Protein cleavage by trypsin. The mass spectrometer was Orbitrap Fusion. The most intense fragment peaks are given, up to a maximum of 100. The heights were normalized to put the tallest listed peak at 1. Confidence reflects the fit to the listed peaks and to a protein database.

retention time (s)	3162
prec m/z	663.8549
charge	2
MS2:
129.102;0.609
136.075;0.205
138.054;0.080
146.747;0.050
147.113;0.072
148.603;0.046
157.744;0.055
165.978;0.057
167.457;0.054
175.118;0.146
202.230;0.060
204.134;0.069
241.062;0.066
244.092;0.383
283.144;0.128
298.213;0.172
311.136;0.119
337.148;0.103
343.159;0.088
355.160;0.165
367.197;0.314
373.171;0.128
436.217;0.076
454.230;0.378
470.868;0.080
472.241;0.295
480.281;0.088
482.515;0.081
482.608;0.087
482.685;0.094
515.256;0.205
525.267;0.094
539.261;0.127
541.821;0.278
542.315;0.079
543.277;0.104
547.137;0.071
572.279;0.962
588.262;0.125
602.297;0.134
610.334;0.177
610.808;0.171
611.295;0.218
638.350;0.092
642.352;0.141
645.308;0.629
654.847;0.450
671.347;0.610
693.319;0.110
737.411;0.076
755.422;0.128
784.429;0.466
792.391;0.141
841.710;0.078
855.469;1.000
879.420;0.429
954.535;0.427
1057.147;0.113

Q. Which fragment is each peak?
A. 175.118 y1+ +R, 515.256 y4+ +PNE, 572.279 y5+ +G, 671.347 y6+ +V, 784.429 y7+ +L, 855.469 y8+ +A, 954.535 y9+ +V, 541.821 y10++ +K, 373.171 b3+ +EDK, 472.241 b4+ +V, 543.277 b5+ +A, 755.422 b7+ +LV, 355.160 b3-H2O+, 454.230 b4-H2O+, 525.267 b5-H2O+, 638.350 b6-H2O+, 737.411 b7-H2O+, 654.847 prec-H2O++, 244.092 internal NE

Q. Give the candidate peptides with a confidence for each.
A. EDKVALVGPNER
How sure: near certain
Next best: none found